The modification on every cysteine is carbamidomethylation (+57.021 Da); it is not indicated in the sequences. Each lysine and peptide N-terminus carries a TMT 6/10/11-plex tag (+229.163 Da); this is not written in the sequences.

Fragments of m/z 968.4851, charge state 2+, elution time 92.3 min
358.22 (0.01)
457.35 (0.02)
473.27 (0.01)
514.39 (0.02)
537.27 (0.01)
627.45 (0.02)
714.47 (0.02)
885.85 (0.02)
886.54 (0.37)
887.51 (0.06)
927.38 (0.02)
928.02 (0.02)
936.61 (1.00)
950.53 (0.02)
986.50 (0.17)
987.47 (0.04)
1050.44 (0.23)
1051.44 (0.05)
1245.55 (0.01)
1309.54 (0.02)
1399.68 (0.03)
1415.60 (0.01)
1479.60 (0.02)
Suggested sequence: GAVGLSGDPSSLESQM(ox)R - 90%
Explained intensity: 38%
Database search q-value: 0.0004
Neutral mass: 1934.956 Da
Marked peaks:
| m/z | ion |
|---|---|
| 886.54 | b8 |
| 1050.44 | y9 |
| 887.51 | b8 isotope |
| 1051.44 | y9 isotope |
| 1399.68 | b13 |
| 627.45 | b5 |
| 457.35 | b3 |
| 714.47 | b6 |
| 514.39 | b4 |
| 358.22 | b2 |
| 537.27 | y4 |

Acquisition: The sample material stems from Mus musculus. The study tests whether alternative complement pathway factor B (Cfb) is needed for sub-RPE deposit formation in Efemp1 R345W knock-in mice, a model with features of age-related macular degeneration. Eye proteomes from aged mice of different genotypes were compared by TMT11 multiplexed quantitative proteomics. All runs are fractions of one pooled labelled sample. enzyme=trypsin. Instrument: Orbitrap Fusion Lumos, CID. Expect fragment mass errors of up to 0.5 m/z.